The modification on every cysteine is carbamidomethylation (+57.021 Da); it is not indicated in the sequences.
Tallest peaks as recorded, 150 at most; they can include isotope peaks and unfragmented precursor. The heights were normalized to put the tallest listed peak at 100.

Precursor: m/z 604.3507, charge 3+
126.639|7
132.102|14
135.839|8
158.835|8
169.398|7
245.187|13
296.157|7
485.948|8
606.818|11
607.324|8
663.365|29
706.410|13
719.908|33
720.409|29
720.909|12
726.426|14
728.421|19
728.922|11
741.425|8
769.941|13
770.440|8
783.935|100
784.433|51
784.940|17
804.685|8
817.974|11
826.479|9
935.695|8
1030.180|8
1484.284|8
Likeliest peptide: DLRLKDAERDLLQIL (very likely, 90%)
Monoisotopic mass: 1810.0312 Da | Intensity explained: 65% | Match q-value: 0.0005 | Protein: E3 ubiquitin-protein ligase (LOC113500132, A0A7E5W7Z3) | Protein positions: 232-246 | Order not fixed by the main ion series: D1-D6, A7-D10
Annotation: b(13)^2+ 783.935; b(13)^2+ M+1 784.433; b(12)^2+ 719.908; b(12)^2+ M+1 720.409; b(11)^2+ 663.365; b(13)^2+ M+2 784.940; y(1) 132.102; y(2) 245.187; b(12)^2+ M+2 720.909; b(10)^2+ 606.818; b(6) 741.425; b(10)^2+ M+1 607.324

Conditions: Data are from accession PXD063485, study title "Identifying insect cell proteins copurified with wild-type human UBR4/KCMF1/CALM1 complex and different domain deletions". The specimen is from Trichoplusia ni. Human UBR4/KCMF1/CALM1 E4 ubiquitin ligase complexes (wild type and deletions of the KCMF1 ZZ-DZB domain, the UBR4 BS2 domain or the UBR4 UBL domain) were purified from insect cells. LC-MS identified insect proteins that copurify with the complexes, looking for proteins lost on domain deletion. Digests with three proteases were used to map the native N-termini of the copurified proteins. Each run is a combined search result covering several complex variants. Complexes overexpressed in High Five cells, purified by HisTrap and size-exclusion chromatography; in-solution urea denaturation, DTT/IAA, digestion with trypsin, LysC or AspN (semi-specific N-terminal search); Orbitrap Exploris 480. Experimental condition: strain: High Five cells; material: purified recombinant human UBR4/KCMF1/CALM1 complex with copurified insect proteins; extract: HisTrap affinity and size-exclusion purification. Proteins were cut into peptides with Asp-N. Note that the data were acquired on Orbitrap Exploris 480 with HCD fragmentation.